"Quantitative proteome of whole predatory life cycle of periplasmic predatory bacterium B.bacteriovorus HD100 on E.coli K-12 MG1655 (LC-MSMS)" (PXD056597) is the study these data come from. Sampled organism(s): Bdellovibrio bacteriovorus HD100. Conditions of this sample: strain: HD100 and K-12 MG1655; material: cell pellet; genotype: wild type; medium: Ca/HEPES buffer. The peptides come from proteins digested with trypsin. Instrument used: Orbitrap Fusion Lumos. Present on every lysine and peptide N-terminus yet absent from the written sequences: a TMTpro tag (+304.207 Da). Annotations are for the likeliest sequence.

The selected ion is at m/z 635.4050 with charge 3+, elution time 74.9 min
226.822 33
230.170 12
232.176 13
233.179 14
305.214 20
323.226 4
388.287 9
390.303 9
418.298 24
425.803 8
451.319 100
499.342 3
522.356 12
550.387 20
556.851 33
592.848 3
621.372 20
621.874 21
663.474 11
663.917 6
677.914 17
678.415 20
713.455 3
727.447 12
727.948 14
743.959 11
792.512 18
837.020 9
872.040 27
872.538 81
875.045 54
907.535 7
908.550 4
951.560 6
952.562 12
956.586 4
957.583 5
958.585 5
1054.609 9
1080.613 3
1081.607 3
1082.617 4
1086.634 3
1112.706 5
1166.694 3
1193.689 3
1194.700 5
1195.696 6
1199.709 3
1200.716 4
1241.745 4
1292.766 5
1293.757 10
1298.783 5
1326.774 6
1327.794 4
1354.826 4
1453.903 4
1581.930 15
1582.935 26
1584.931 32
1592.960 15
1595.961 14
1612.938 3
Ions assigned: [(451.32, "y1 +K"), (550.39, "y2 +V"), (663.47, "y3 +L"), (792.51, "y4 +E"), (907.54, "y5 +D"), (1054.61, "y6 +F"), (743.96, "y7^2+ +K"), (418.30, "b1 +I"), (425.80, "b2^2+ +K"), (499.34, "b3^2+ +F"), (556.85, "b4^2+ +D"), (1241.75, "b5 +E"), (621.37, "b5^2+"), (1354.83, "b6 +L"), (677.91, "b6^2+"), (727.45, "b7^2+ +V"), (390.30, "a1"), (305.21, "intact tag"), (621.87, "b5^2+ iso1"), (678.42, "b6^2+ iso1"), (727.95, "b7^2+ iso1")]
Candidate: IKFDELVK, probability 99%
Theoretical neutral mass: 1903.1964 Da
Precursor mass error: -1.7 ppm
Explained intensity: 44%
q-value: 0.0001
Protein match: FHA domain-containing protein (Bd0473, Q6MQJ3)
Residues the ladder does not order: none